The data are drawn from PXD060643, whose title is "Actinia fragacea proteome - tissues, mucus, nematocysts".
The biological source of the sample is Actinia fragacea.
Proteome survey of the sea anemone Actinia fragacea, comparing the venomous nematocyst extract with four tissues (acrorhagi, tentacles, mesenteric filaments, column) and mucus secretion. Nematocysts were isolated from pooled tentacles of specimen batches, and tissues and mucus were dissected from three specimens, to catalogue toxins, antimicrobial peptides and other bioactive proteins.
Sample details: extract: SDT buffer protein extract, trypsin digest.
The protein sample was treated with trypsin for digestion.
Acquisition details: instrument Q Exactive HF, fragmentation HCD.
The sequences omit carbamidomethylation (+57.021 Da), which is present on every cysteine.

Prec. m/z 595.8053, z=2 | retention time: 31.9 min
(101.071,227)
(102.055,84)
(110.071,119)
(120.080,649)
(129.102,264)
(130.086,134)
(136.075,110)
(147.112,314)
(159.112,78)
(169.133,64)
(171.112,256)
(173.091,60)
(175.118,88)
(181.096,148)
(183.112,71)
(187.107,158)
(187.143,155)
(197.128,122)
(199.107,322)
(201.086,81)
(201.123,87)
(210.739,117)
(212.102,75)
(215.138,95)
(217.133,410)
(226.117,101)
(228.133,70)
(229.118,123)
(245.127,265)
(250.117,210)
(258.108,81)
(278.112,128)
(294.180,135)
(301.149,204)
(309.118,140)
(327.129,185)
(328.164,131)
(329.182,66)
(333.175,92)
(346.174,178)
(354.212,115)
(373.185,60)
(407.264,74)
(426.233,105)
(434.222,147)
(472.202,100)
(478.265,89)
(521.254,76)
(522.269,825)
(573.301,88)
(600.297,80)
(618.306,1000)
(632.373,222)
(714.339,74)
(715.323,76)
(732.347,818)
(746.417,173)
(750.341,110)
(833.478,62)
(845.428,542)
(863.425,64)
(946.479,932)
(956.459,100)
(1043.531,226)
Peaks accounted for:
m/z 102.06: E immonium
m/z 120.08: F immonium
m/z 129.10: y1-H2O
m/z 130.09: y1-NH3
m/z 147.11: y1
m/z 171.11: internal-PT-CO
m/z 181.10: internal-PT-H2O
m/z 187.14: internal-TI-CO
m/z 197.13: internal-TI-H2O
m/z 199.11: internal-PT
m/z 212.10: internal-NP
m/z 215.14: internal-TI
m/z 217.13: a2
m/z 228.13: internal-IN
m/z 245.13: b2
m/z 328.16: b3-H2O
m/z 329.18: internal-TIN
m/z 333.18: y3
m/z 346.17: b3
m/z 426.23: internal-PTIN
m/z 434.22: y4
m/z 472.20: internal-PSTGE
m/z 521.25: y5
m/z 522.27: y10^2
m/z 573.30: b5
m/z 600.30: y6-H2O
m/z 618.31: y6
m/z 714.34: y7-H2O
m/z 715.32: y7-NH3
m/z 732.35: y7
m/z 845.43: y8
m/z 946.48: y9
m/z 1043.53: y10
Suggested sequence: FPTINPSTGEK - firm
PTMs: none | Molecular formula: C53H83N13O18 | Calculated mass: 1189.5979 Da | From protein: Aldehyde dehydrogenase, mitochondrial-like (LOC116289167, A0A6P8H691) | Precursor neutral mass: 1189.596 Da | Residues the ladder does not order: G9-E10